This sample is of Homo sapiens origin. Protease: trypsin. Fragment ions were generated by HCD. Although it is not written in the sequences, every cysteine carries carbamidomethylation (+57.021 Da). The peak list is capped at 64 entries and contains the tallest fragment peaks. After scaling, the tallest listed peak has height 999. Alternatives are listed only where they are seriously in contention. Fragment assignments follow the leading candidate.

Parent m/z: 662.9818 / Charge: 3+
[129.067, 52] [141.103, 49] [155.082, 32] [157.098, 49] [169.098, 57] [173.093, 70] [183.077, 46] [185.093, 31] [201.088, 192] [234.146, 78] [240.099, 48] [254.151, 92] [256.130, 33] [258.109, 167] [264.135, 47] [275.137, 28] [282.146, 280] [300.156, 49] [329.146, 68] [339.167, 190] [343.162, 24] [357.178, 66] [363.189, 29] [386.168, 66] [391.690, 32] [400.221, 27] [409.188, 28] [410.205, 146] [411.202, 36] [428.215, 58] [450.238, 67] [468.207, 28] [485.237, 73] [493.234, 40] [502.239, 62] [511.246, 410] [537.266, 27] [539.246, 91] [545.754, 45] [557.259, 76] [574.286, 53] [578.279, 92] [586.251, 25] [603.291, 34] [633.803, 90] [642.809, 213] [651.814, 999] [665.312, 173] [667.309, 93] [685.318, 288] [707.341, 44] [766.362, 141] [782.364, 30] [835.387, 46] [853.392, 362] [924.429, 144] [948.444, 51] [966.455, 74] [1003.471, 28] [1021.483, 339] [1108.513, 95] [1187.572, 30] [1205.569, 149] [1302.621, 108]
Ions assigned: [(234.146, "y2"), (363.189, "y3"), (578.279, "y5"), (665.312, "y6"), (766.362, "y7"), (853.392, "y8"), (924.429, "y9"), (1021.483, "y10"), (511.246, "y10²⁺"), (1108.513, "y11"), (1205.569, "y12"), (603.291, "y12²⁺"), (1302.621, "y13"), (651.814, "y13²⁺"), (201.088, "b2"), (300.156, "b3"), (357.178, "b4"), (428.215, "b5"), (557.259, "b6"), (685.318, "b7"), (782.364, "b8"), (966.455, "b10"), (835.387, "y8-H2O"), (1003.471, "y10-H2O"), (502.239, "y10-H2O²⁺"), (545.754, "y11-H2O²⁺"), (642.809, "y13-H2O²⁺"), (183.077, "b2-H2O"), (282.146, "b3-H2O"), (339.167, "b4-H2O"), (410.205, "b5-H2O"), (539.246, "b6-H2O"), (667.309, "b7-H2O"), (948.444, "b10-H2O"), (173.093, "a2"), (400.221, "a5"), (129.067, "int(GA)"), (141.103, "int(PA-CO)"), (157.098, "int(VG)"), (169.098, "int(PA)"), (185.093, "int(PS)"), (240.099, "int(EQ-H2O)"), (256.130, "int(SPA)"), (258.109, "int(EQ)"), (329.146, "int(AEQ)"), (343.162, "int(SPAS)"), (386.168, "int(GAEQ)"), (450.238, "int(PPSPA)"), (537.266, "int(PPSPAS)")]
Match: EAVGAEQPPSPASTSSQESK
Assignment confidence: secure
Mods: none | Calculated mass: 1985.9178 Da | Bonds covered: 16 of 19 | Protein: SH3 and cysteine-rich domain-containing protein (STAC, Q99469) | Protein positions: 18-37 | Organism: Homo sapiens | Measured neutral mass: 1985.924 Da | Residues whose order the peaks leave open: E1-A2, S16-Q17, S19-K20